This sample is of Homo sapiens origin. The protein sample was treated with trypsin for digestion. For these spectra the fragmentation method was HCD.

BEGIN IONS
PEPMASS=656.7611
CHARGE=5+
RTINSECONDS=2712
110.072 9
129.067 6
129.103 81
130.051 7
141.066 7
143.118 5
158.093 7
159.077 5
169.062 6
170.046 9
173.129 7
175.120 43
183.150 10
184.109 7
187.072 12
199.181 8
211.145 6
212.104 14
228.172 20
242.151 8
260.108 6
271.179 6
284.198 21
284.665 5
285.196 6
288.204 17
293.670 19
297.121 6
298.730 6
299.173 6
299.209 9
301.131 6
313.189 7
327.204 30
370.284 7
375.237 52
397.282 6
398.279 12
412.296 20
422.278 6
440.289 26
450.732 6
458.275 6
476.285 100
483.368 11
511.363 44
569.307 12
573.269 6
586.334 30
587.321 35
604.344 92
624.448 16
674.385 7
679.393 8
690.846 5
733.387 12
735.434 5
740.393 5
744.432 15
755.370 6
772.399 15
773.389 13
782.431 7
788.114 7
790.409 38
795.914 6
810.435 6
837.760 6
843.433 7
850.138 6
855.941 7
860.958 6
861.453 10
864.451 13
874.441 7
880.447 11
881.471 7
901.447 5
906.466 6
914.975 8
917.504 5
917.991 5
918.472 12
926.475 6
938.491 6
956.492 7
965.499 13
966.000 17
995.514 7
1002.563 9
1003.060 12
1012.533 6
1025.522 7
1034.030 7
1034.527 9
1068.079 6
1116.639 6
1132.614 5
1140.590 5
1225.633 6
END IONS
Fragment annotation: 110.072 -> Imm-H; 158.093 -> y1-NH3; 159.077 -> GE-CO internal; 169.062 -> GE-H2O internal; 175.120 -> y1; 187.072 -> GE internal; 211.145 -> b2-NH3; 228.172 -> b2; 242.151 -> IQ internal; 260.108 -> MQ internal; 271.179 -> y2-NH3; 284.198 -> GLI internal; 285.196 -> b3; 288.204 -> y2; 293.670 -> y5-H2O++; 299.173 -> ALN internal; 299.209 -> KGL internal; 301.131 -> YH internal; 313.189 -> IQA internal; 370.284 -> a4; 375.237 -> y3; 397.282 -> GLII internal; 398.279 -> b4; 412.296 -> KGLI internal; 450.732 -> y8-H2O++; 458.275 -> y4-H2O; 476.285 -> y4; 483.368 -> a5; 511.363 -> b5; 586.334 -> y5-H2O; 587.321 -> y5-NH3; 604.344 -> y5; 624.448 -> b6; 674.385 -> b18+++; 679.393 -> PSRQPL internal; 733.387 -> y6; 744.432 -> b20+++; 773.389 -> y7-NH3; 788.114 -> b21+++; 790.409 -> y7; 843.433 -> y22+++; 855.941 -> y15-NH3++; 864.451 -> y15++; 901.447 -> y8-NH3; 906.466 -> y16-NH3++; 914.975 -> y16++; 918.472 -> y8; 956.492 -> y17-H2O++; 965.499 -> y17++; 966.000 -> y17++ isotope; 1002.563 -> b18-NH3++; 1003.060 -> b18-NH3++ isotope; 1025.522 -> y18-NH3++; 1034.030 -> y18++; 1034.527 -> y18++ isotope
Assignment: VKGLIIQALNYHTTPSRQPLMQGEQTSIR
ID confidence: 0.99
Modifications: none | Elemental formula: C143H239N43O43S | Calculated mass: 3278.7558 Da | Precursor error: +4.1 ppm | Matched intensity: 67% | Protein match: Kelch-like protein 34 (KLHL34, Q8N239) | Location: 248-276 | Neutral mass: 3278.769 Da